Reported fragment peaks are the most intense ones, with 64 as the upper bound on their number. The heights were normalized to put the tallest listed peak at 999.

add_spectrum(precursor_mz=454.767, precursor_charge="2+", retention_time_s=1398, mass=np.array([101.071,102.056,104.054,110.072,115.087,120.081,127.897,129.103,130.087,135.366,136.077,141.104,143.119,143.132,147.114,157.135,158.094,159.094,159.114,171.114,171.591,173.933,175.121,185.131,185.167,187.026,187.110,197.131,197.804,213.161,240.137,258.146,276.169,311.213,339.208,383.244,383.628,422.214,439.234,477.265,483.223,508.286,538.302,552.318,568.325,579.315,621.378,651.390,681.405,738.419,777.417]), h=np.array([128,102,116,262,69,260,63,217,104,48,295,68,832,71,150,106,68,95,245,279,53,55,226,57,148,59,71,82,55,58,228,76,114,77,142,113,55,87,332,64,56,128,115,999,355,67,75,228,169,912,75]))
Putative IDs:
1) GLSVIYTR 99%
Mods: none | Molecular formula: C41H69N11O12 | Protein match: N-acetylmuramoyl-L-alanine amidase (C3Y92_01470, A0A4P6HXJ6)
Fragment matches: 136.077 = imm Y; 143.119 = a2; 158.094 = y1-NH3; 159.114 = internal SV-CO; 171.114 = b2; 175.121 = y1; 185.167 = internal VI-CO; 187.110 = internal SV; 213.161 = internal VI; 240.137 = b3-H2O; 258.146 = b3; 276.169 = y2; 339.208 = b4-H2O; 439.234 = y3; 552.318 = y4; 651.390 = y5; 738.419 = y6

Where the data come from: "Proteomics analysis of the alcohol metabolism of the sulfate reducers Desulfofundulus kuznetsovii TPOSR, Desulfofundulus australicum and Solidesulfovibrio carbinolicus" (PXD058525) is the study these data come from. Protein digestion was performed with trypsin. The mass spectrometer used was Orbitrap Exploris 480, with HCD as the fragmentation method.